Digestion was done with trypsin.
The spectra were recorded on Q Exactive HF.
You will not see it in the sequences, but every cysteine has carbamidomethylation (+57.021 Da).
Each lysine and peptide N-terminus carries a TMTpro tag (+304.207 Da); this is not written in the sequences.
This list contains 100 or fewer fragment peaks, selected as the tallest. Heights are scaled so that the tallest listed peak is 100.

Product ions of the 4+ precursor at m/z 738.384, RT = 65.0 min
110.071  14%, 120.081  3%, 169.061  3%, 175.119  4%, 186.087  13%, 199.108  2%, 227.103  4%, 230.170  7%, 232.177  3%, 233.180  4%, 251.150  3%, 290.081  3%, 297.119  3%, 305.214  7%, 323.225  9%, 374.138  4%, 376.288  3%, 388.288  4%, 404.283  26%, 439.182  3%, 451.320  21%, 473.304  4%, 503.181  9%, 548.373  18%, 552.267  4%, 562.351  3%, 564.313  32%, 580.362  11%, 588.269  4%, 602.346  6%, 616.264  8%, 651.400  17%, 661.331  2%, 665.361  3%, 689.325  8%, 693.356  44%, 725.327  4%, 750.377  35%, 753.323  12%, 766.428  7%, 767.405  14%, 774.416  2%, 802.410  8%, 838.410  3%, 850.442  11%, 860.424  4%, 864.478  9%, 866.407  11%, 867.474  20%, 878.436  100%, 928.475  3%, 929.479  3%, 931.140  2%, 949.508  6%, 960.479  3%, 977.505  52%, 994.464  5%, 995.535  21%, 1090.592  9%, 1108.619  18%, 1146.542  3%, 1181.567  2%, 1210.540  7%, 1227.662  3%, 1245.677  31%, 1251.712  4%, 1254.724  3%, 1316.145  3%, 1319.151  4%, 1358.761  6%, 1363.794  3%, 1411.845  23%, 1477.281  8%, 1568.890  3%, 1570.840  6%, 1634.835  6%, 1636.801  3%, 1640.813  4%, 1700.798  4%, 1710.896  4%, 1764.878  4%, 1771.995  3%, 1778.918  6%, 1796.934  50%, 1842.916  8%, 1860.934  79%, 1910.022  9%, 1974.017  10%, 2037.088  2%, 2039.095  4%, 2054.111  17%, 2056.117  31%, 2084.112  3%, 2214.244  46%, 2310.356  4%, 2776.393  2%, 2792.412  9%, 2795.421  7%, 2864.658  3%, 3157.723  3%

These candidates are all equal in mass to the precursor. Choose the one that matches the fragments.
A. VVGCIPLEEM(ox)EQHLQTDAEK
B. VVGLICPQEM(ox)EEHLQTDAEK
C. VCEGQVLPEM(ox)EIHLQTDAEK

Final answer: C, VCEGQVLPEM(ox)EIHLQTDAEK. The counts of b and y ions that match are 10 for A, 10 for B and 20 for C.

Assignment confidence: secure, 99%
Ions assigned: 110.071 (immonium H), 186.087 (internal-GQ), 199.108 (internal-PE-CO), 227.103 (internal-PE), 251.150 (internal-IH), 290.081 (internal-CE), 305.214 (cleaved tag), 374.138 (internal-PEM(ox)), 376.288 (a1), 404.283 (b1), 451.320 (y1), 503.181 (internal-PEM(ox)E), 562.351 (y2-H2O), 564.313 (b2), 580.362 (y2), 616.264 (internal-PEM(ox)EI), 651.400 (y3), 665.361 (a3), 693.356 (b3), 750.377 (b4), 753.323 (internal-PEM(ox)EIH), 766.428 (y4), 850.442 (y5-NH3), 860.424 (b5-H2O), 867.474 (y5), 878.436 (b5), 949.508 (a6), 960.479 (b6-NH3), 977.505 (b6), 995.535 (y6), 1090.592 (b7), 1108.619 (y7), 1227.662 (y8-H2O), 1245.677 (y8), 1358.761 (y9), 1570.840 (y11-CH4SO), 1634.835 (y11), 1778.918 (b13-CH4SO), 1796.934 (y13-CH4SO), 1842.916 (b13), 1860.934 (y13), 1910.022 (y14-CH4SO), 1974.017 (y14)